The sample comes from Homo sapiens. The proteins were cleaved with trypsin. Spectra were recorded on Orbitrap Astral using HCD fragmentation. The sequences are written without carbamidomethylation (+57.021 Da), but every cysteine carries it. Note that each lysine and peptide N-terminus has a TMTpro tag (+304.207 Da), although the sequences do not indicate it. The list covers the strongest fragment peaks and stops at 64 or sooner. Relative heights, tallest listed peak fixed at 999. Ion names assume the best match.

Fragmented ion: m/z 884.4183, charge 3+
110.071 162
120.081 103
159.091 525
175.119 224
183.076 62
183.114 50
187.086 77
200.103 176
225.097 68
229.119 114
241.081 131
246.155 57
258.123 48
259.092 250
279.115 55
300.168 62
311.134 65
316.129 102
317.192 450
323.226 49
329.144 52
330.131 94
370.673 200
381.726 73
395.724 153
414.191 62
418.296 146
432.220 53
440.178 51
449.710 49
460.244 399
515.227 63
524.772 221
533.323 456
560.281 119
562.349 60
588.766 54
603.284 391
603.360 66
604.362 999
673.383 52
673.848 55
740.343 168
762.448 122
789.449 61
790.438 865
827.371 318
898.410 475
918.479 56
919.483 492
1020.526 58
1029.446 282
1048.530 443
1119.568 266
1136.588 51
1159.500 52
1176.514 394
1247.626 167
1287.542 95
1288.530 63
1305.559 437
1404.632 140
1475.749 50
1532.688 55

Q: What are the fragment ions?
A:
y(1) +R: 175.119
y(2) +A: 246.155
y(3) +A: 317.192
y(4) +D: 432.220
y(6) +GN: 603.284
y(7) +H: 740.343
y(7)++: 370.673
y(8) +S: 827.371
y(8)++: 414.191
y(9) +A: 898.410
y(9)++: 449.710
y(10) +M: 1029.446
y(10)++: 515.227
y(11) +F: 1176.514
y(11)++: 588.766
y(12) +E: 1305.559
y(13) +V: 1404.632
y(14) +Q: 1532.688
b(1) +L: 418.296
b(2) +D: 533.323
b(3) +A: 604.362
b(4) +W: 790.438
b(5) +E: 919.483
b(6) +E: 1048.530
b(7) +A: 1119.568
b(8) +Q: 1247.626
b(10) +VE: 1475.749
y(3)-NH3: 300.168
y(11)-NH3: 1159.500
y(12)-H2O: 1287.542
y(12)-NH3: 1288.530
a(4): 762.448
a(6): 1020.526
AQ internal: 200.103
SH internal: 225.097
VE internal: 229.119
EE-H2O internal: 241.081
AW internal: 258.123
EE internal: 259.092
FM internal: 279.115
EAQ-H2O internal: 311.134
WE internal: 316.129
EAQ internal: 329.144
EEA internal: 330.131
Imm-H: 110.071
Imm-F: 120.081
Imm-W: 159.091

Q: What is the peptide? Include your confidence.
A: LDAWEEAQVEFMASHGNDAAR, 99%

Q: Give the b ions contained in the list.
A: b1, b2, b3, b4, b5, b6, b7, b8 and b10.

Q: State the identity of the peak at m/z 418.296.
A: It is b(1) at m/z 418.296: the first residue (L), charge 1+.